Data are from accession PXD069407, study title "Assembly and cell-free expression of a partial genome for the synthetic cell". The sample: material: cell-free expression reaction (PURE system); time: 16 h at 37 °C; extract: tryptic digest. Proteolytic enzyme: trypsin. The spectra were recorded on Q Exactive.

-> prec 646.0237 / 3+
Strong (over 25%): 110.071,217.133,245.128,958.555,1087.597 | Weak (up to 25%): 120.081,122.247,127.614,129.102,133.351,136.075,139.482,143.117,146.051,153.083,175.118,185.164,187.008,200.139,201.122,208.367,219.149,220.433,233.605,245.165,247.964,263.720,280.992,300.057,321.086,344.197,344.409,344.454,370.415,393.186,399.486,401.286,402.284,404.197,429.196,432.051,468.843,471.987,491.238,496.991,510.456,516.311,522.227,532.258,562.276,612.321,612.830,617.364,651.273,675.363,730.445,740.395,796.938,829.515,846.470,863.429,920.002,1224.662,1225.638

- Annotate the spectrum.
  y(1) at 175.118; y(3) at 401.286; y(4) at 516.311; y(5) at 617.364; y(6) at 730.445; y(7) at 829.515; y(8) at 958.555; y(9) at 1087.597; y(10) at 1224.662; y(10)(2+) at 612.830; y(13)(2+) at 740.395; y(14)(2+) at 796.938; y(15)(2+) at 846.470; y(16)(2+) at 920.002; b(2) at 245.128; b(3) at 344.197; a(2) at 217.133; internal GPTH at 393.186; imm H at 110.071; imm F at 120.081

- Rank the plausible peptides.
  1. PFVLGPTHEEVITDLIR (prob. 99%)

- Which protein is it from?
  Proline--tRNA ligase (proS, Q8X8W2, Escherichia coli), residues 103 to 119.

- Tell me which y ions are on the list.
  y1, y3, y4, y5, y6, y7, y8, y9, y10, y13, y14, y15 and y16.